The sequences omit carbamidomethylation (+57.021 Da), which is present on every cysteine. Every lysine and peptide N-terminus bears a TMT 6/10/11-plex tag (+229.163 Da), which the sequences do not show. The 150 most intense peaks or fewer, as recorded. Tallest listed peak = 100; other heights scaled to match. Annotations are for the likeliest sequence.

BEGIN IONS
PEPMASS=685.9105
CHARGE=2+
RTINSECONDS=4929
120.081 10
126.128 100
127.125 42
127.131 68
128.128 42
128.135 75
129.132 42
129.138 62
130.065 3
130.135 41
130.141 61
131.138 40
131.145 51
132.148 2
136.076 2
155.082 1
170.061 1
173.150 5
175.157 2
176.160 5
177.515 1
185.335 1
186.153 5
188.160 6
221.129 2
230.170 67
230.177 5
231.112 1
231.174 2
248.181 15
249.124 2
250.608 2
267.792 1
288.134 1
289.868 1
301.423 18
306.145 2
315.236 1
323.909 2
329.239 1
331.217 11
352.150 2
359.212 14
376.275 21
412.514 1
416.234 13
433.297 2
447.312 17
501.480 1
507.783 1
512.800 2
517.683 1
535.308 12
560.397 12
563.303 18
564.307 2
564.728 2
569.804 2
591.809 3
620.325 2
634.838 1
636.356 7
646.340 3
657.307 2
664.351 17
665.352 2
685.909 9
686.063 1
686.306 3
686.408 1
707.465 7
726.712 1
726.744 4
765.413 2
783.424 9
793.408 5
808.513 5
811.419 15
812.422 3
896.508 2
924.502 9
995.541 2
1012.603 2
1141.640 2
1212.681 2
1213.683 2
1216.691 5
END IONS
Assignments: 120.08: immonium F, 126.13: tag reporter, 127.13: tag reporter, 127.13: tag reporter, 128.13: tag reporter, 128.14: tag reporter, 129.13: tag reporter, 129.14: tag reporter, 130.14: tag reporter, 130.14: tag reporter, 131.14: tag reporter, 131.15: tag reporter, 132.15: tag reporter isotope, 221.13: internal-FT-CO, 230.17: cleaved tag, 231.11: internal-FT-H2O, 231.17: cleaved tag isotope, 249.12: internal-FT, 288.13: internal-GFT-H2O, 306.15: internal-GFT, 331.22: a1, 359.21: b1, 376.28: y1, 416.23: b2, 447.31: y2, 535.31: a3, 560.40: y3, 563.30: b3, 564.31: b3 isotope, 636.36: a4, 646.34: b4-H2O, 664.35: b4, 665.35: b4 isotope, 685.91: p 2+, 686.41: p 2+ isotope, 707.47: y4, 783.42: a5, 793.41: b5-H2O, 808.51: y5, 811.42: b5, 812.42: b5 isotope, 896.51: a6, 924.50: b6, 995.54: b7, 1012.60: y7
Sequences that fit:
1. EGFTFLAK (99%)
Elemental formula: C60[13C]8H105N11[15N]2O16; Matched intensity: 88%; Backbone bonds with an ion: 7 of 7; Source protein: Ubiquitin-like modifier-activating enzyme ATG7 (Atg7, Q9D906); Taxon: Mus musculus

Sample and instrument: Organism(s): Mus musculus. The sample: run type: fraction series; material: hippocampus; time: 12 months of age; extract: RIPA-insoluble fraction (8 M urea, 2% SDS); tmt mix: wild type and N40K transgenic; fraction: 25. The sample was digested using trypsin. How were the spectra acquired? On Q Exactive HF, using HCD.